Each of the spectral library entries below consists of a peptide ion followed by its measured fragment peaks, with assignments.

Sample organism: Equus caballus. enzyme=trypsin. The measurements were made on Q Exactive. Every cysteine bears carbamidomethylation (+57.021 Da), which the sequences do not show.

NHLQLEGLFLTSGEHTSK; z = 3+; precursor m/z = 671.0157
[101.072,91] = imm(Q)
[102.056,124] = imm(E)
[110.072,359] = imm(H)
[120.081,999] = imm(F)
[129.103,250] = y1-H2O
[130.087,73] = y1-NH3
[133.043,48]
[136.076,237]
[145.098,50]
[147.113,90] = y1
[173.093,142]
[175.119,79]
[187.072,54] = int(EG)
[197.129,59] = int(LT-H2O)
[215.139,48] = int(LT)
[233.165,82] = int(LF-CO)
[235.083,84] = b2-NH3
[239.114,54] = int(HT)
[244.166,59]
[252.110,180] = b2
[261.159,62] = int(LF)
[365.194,117] = b3
[448.898,62]
[472.252,58] = y4
[493.253,96] = b4
[512.211,109]
[606.337,81] = b5
[642.323,79]
[658.315,62] = y6
[663.333,53]
[727.339,48] = y7-H2O
[735.380,50] = b6
[745.351,106] = y7
[792.402,223] = b7
[846.397,228] = y8
[905.486,187] = b8
[959.480,54] = y9
[1029.578,73]
[1072.522,56]
[1106.553,56] = y10
Reliability: secure